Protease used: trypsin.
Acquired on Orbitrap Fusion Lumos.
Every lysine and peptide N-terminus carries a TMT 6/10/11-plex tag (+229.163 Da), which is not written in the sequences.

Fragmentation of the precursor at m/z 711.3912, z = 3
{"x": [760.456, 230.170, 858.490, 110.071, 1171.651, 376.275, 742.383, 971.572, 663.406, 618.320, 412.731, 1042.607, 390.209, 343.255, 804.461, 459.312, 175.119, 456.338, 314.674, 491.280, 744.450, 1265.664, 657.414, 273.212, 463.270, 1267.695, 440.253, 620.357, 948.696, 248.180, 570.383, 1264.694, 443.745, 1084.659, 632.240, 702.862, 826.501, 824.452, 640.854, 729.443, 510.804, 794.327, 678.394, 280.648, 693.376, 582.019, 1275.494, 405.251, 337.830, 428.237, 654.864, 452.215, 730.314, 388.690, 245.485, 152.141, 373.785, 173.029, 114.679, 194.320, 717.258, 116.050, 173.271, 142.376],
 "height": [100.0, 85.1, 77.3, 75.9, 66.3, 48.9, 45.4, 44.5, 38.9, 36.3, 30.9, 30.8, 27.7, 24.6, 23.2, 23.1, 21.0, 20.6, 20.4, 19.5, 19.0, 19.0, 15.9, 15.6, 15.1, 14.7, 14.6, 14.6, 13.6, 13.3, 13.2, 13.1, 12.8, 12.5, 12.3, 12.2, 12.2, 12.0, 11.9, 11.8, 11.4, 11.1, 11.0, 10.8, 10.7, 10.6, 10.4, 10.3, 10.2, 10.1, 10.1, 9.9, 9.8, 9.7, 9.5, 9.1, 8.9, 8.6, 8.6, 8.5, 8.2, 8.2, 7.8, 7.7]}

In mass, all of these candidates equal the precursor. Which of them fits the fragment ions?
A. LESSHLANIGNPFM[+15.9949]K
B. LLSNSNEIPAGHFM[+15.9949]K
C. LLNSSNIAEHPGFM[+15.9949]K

(C)

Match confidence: 0.99
Ion assignments:
- y1, 376.28
- y5, 824.45
- y5^2, 412.73
- b1, 343.26
- b2, 456.34
- b3, 570.38
- b4, 657.41
- b5, 744.45
- b6, 858.49
- b7, 971.57
- b8, 1042.61
- b9, 1171.65
- b10^2, 654.86
- y2-64, 459.31
- y4-64, 663.41
- y5-64, 760.46
- Imm-H, 110.07
- cleaved tag, 230.17